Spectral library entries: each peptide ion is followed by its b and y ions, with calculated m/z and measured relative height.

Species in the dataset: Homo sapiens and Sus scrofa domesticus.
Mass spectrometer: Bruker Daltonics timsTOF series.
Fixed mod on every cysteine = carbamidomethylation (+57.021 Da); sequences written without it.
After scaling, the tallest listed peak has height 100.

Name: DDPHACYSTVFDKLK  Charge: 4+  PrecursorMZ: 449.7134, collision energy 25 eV
231.061 : 8.1 <b2>
260.197 : 7.4 <y2>
325.697 : 7.6 <y5++>
328.114 : 4.7 <b3>
348.624 : 5.3 <b6++>
375.231 : 3.0 <y6++>
388.292 : 19.0 <y3>
425.755 : 9.4 <y7++>
430.156 : 6.4 <b7++>
465.173 : 8.9 <b4>
469.271 : 6.9 <y8++>
503.319 : 54.6 <y4>
536.210 : 7.6 <b5>
550.803 : 12.2 <y9++>
630.818 : 7.0 <y10++>
647.264 : 3.7 <b11++>
650.387 : 100.0 <y5>
666.337 : 5.7 <y11++>
696.241 : 8.5 <b6>
734.866 : 3.6 <y12++>
749.456 : 31.4 <y6>
850.503 : 8.9 <y7>
859.304 : 10.8 <b7>
937.535 : 5.1 <y8>
946.336 : 4.4 <b8>
1047.384 : 2.6 <b9>
1100.599 : 3.6 <y9>

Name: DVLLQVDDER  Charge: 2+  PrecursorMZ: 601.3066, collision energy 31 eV
215.103 : 68.8 <b2>
304.162 : 77.9 <y2>
328.187 : 62.3 <b3>
419.188 : 18.0 <y3>
441.271 : 45.1 <b4>
534.215 : 45.1 <y4>
569.329 : 77.9 <b5>
633.284 : 100.0 <y5>
761.342 : 96.7 <y6>
874.427 : 47.5 <y7>
987.511 : 55.8 <y8>

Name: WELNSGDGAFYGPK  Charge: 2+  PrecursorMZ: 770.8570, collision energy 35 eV
316.129 : 58.5 <b2>
429.213 : 100.0 <b3>
543.256 : 43.9 <b4>
611.319 : 58.5 <y5>
630.288 : 70.8 <b5>
682.356 : 43.9 <y6>
739.377 : 70.8 <y7>
854.404 : 78.0 <y8>
911.426 : 34.2 <y9>
930.395 : 39.0 <b9>
998.458 : 45.1 <y10>
1077.464 : 45.1 <b10>
1112.501 : 75.6 <y11>
1225.585 : 65.9 <y12>
1297.548 : 43.9 <b12>
1354.627 : 57.3 <y13>

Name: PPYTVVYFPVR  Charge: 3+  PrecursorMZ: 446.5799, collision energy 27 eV
274.187 : 32.9 <y2>
358.176 : 35.7 <b3>
371.240 : 69.0 <y3>
459.224 : 20.0 <b4>
518.309 : 38.6 <y4>
558.292 : 100.0 <b5>
657.361 : 73.8 <b6>
681.372 : 63.3 <y5>
780.440 : 22.4 <y6>
820.424 : 24.3 <b7>